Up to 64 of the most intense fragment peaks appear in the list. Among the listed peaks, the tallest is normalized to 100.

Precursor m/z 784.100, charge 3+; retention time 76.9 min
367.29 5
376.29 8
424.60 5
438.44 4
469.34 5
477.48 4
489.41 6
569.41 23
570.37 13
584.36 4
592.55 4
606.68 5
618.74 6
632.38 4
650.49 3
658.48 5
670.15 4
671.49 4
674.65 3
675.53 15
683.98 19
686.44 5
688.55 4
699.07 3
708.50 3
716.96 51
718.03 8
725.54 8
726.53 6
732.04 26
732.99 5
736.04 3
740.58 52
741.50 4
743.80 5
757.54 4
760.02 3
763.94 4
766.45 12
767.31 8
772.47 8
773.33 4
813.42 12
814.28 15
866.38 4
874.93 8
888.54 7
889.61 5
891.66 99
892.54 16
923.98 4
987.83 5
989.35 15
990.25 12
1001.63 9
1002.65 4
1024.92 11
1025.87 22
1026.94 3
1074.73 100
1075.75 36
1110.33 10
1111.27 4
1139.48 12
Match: [TMT6plex]-TATESFASDPILYRPVAVAL
Probability correct: 99%
Other candidates: n/a
Elemental formula: C105[13C]4H173N24[15N]O32 | Theoretical neutral mass: 2349.2783 Da | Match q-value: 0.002 | Source protein: Pyruvate kinase PKM (PKM, P14618) | Residues: 93-112 | Organism: Homo sapiens | Peptide ends: one end was not made by the enzyme | Order not fixed by the main ion series: T1-E4, S5-D9, P10-I11, P15-A17
Peak annotations:
y6: 569.41
y7: 725.54
y8: 888.54
y9: 1001.63
b4: 632.38
b9: 1139.48
b11²⁺: 675.53
b12²⁺: 732.04
b13²⁺: 813.42
b14²⁺: 891.66
b17²⁺: 1024.92
b18²⁺: 1074.73
b19²⁺: 1110.33
y7-NH3: 708.50
y8 isotope: 889.61
y9 isotope: 1002.65

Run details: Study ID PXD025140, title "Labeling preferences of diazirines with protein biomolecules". This one is from Homo sapiens. The protein sample was treated with trypsin for digestion. Acquisition details: instrument Orbitrap Fusion, fragmentation CID. Expect fragment mass errors of up to 0.5 m/z.